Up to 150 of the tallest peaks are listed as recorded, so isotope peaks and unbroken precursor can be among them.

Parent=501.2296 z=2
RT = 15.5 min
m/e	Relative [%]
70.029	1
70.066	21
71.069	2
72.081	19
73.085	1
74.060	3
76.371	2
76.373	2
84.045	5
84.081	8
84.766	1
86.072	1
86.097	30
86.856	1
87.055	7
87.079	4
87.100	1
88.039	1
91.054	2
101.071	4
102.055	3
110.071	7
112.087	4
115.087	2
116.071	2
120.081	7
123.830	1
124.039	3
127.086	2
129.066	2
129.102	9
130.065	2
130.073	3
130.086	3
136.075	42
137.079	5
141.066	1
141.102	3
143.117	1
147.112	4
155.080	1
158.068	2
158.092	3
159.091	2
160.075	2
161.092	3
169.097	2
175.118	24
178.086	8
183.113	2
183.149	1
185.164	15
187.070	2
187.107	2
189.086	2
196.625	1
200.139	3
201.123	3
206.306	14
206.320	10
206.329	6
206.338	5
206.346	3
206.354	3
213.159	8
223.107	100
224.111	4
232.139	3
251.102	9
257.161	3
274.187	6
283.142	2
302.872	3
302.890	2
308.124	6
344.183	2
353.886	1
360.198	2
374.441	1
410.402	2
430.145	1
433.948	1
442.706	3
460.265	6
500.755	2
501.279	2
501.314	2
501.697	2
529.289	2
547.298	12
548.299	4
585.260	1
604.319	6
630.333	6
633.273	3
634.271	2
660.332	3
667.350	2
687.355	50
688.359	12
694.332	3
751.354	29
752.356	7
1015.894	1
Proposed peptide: SYGM[Oxidation]SWVR
Estimated confidence: 99%
Could also be: none
Molecular formula: C44H64N12O13S; Monoisotopic mass: 1000.4437 Da; Backbone bonds with an ion: 6 of 7; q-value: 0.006; Observed mass: 1000.445 Da; Peptide ends: one end was not made by the enzyme
Peak labels: 175.118 -> y1; 274.187 -> y2; 460.265 -> y3; 547.298 -> y4; 694.332 -> y5; 751.354 -> y6; 251.102 -> b2; 308.124 -> b3; 158.092 -> y1-NH3; 257.161 -> y2-NH3; 529.289 -> y4-H2O; 630.333 -> y5-CH4SO; 687.355 -> y6-CH4SO; 223.107 -> a2; 72.081 -> Imm-V; 112.087 -> Imm-R-NH3; 136.075 -> Imm-Y; 159.091 -> Imm-W; 73.085 -> Imm-V iso1; 137.079 -> Imm-Y iso1; 224.111 -> a2 iso1; 548.299 -> y4 iso1; 688.359 -> y6-CH4SO iso1; 752.356 -> y6 iso1

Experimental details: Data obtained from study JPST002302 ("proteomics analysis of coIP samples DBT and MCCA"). Sampled organism(s): Mus musculus. Sample details: treatment: IgG control pull-down. Cleavage enzyme: trypsin. Fragmentation by HCD; spectra measured on Q Exactive.